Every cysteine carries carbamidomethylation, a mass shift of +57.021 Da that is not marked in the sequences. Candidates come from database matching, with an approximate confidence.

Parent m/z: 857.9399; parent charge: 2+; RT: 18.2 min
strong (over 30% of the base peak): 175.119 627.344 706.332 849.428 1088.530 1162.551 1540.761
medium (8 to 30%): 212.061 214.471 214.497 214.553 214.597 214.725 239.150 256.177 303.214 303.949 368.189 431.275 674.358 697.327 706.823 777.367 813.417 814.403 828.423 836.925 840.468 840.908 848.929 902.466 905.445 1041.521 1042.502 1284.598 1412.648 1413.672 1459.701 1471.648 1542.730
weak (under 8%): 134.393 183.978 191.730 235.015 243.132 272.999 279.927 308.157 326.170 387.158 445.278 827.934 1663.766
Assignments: y1 at 175.12; p-NH3++ at 849.43; b13 at 1540.76; y9 at 1088.53; b5 at 627.34; p-H2O++ at 848.93; y3 at 431.28; b11 at 1284.60; b7 at 813.42; b9 at 1041.52; b2-NH3 at 239.15; y5 at 674.36; y12 at 1459.70; y7 at 902.47; b12 at 1412.65; y2 at 303.21; b2 at 256.18; b3-NH3 at 368.19; EL internal at 243.13
Sequences that fit:
  VRELEGEVENEQKR (prob. 99%)
Modified residues: none
Elemental formula: C70H119N23O27
Theoretical neutral mass: 1713.8646 Da
Error: +0.4 ppm
Neutral mass: 1713.865 Da
Order not fixed by the main ion series: V1-R2, E3-E5, G6-E7, V8-E9, N10-E11

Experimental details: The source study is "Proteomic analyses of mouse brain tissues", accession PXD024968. Origin (species): Mus musculus. enzyme=trypsin. Recorded with HCD fragmentation (instrument: Q Exactive HF).